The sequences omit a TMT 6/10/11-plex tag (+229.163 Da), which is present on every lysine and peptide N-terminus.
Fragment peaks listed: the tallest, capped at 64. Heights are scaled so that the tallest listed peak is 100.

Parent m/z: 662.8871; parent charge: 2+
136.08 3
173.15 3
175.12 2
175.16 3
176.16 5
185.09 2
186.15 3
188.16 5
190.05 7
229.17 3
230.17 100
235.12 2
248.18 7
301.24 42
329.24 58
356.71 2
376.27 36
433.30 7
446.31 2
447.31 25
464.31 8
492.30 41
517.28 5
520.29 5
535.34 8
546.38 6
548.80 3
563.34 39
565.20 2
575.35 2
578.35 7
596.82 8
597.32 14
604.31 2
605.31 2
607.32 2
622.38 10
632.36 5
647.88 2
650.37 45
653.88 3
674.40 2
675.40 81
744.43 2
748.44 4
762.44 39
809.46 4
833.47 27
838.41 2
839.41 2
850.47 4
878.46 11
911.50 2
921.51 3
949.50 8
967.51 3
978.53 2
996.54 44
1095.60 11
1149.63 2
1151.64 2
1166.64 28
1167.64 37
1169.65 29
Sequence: VYASPMAK (0.99)
Chemical formula: C55[13C]8H103N11[15N]2O15S
Theoretical neutral mass: 1323.7626 Da
Share of listed intensity explained: 74%
Cleavages seen: 7 of 7
Protein match: dihydrolipoyllysine-residue acetyltransferase (Dlat, Q9VM14)
Taxon: Drosophila melanogaster
Measured neutral mass: 1323.760 Da
Order taken from the database: none
Peaks accounted for: y1+ +K 376.27, y2+ +A 447.31, y3+ +M 578.35, y4+ +P 675.40, y5+ +S 762.44, y6+ +A 833.47, y7+ +Y 996.54, b1+ +V 329.24, b2+ +Y 492.30, b3+ +A 563.34, b4+ +S 650.37, b6+ +PM 878.46, b7+ +A 949.50, y5-H2O+ 744.43, y7-H2O+ 978.53, b4-H2O+ 632.36, a1+ 301.24, a2+ 464.31, a3+ 535.34, a4+ 622.38, a6+ 850.47, a7+ 921.51, prec-H2O++ 653.88, SP internal 185.09, Imm-Y 136.08, intact tag 230.17

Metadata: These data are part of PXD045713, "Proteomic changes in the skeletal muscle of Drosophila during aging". Species: Drosophila melanogaster. Experimental condition: run type: fraction series; strain: w1118; material: thorax (skeletal muscle), male; mixed conditions: age 1 week and 8 weeks; fraction: 5. The sample was digested using trypsin. MS2 spectra: HCD, acquired on Orbitrap Fusion.